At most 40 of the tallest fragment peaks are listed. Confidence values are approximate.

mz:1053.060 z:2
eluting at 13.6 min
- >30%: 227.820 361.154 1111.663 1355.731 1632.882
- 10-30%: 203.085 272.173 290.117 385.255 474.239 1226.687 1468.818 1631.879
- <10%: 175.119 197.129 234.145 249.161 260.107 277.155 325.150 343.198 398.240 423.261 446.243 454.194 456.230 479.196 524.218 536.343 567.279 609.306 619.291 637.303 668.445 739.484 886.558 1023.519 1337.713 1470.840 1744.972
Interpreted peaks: y_1 = 175.119, internal MA = 203.085, internal IY-CO = 249.161, internal GMA = 260.107, y_2 = 272.173, internal IY = 277.155, b_3 = 290.117, b_4 = 361.154, y_3 = 385.255, a_5 = 446.243, b_5-H2O = 456.230, b_5 = 474.239, a_6 = 609.306, b_6-H2O = 619.291, b_6 = 637.303, y_6 = 668.445, y_7 = 739.484, y_8 = 886.558, y_10 = 1111.663, y_11 = 1226.687, y_12-H2O = 1337.713, y_12 = 1355.731, y_13 = 1468.818, y_14 = 1631.879, y_14+i = 1632.882, y_15 = 1744.972
ID: TGMAIYIEDPQFAGLILPR, 99%
Explained intensity: 79% | Backbone bonds with an ion: 13 of 18 | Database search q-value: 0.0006 | Neutral mass: 2104.105 Da

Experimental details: The protease here was trypsin. Instrument = Orbitrap Exploris 240.